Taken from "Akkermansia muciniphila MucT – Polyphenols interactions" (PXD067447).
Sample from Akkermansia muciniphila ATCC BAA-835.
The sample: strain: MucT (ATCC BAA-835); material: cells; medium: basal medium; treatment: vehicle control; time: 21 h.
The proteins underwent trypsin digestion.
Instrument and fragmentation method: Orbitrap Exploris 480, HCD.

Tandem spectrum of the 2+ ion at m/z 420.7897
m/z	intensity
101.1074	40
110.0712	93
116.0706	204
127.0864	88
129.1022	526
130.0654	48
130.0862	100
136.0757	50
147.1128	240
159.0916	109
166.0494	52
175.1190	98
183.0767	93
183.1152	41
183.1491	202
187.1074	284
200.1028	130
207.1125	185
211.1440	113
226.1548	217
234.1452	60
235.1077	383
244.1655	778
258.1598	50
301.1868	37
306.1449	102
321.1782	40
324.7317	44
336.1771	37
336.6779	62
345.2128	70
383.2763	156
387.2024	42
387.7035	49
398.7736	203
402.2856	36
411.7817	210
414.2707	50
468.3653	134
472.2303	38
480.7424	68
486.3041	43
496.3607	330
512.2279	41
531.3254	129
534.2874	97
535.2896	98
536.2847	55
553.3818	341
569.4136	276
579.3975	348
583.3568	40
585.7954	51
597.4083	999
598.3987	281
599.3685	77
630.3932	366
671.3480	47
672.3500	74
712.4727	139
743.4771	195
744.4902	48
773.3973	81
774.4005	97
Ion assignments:
ion	m/z
K immonium	101.1074
y1-H2O	129.1022
y1-NH3	130.0862
y1	147.1128
y2-H2O	226.1548
y2	244.1655
y3	345.2128
b3	383.2763
p-H2O^2+	411.7817
a4	468.3653
b4	496.3607
a5	569.4136
b5-H2O	579.3975
b5	597.4083
First choice: RIIITPK (99%)
Chemical formula: C39H73N11O9
Mass error: +6.6 ppm
From protein: HlyD family efflux transporter periplasmic adaptor subunit (Amuc_0694, B2UPZ6)
Protein positions: 366-372
Taxon: Akkermansia muciniphila
Measured neutral mass: 839.565 Da